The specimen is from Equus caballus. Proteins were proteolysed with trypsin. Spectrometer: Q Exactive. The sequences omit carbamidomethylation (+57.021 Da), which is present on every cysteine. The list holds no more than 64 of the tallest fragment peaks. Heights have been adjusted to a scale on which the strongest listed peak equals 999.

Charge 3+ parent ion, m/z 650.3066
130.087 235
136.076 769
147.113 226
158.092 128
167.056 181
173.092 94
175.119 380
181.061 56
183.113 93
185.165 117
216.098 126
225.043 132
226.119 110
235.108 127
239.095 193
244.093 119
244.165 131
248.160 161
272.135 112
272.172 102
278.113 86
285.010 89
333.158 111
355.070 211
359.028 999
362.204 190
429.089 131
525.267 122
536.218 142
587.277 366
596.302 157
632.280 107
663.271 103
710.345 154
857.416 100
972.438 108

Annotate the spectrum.
147.113 y1, 248.160 y2, 362.204 y3, 525.267 y4, 596.302 y5, 710.345 y6, 857.416 y7, 972.438 y8, 130.087 y1-NH3, 173.092 y3-NH3^2, 333.158 int FNA, 136.076 imm(Y)

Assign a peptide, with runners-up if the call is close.
1. LNKNEYSQDFNAYNTK - near certain, 99%

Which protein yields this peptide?
Apolipoprotein B (APOB, A0A3Q2HRX3), residues 1981 to 1996.

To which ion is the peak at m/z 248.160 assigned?
m/z 248.160 is labelled y2, which refers to the last 2 residues (TK), charge 1+.

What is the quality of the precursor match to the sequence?
The computed m/z is 650.3060; the error is therefore +0.9 ppm.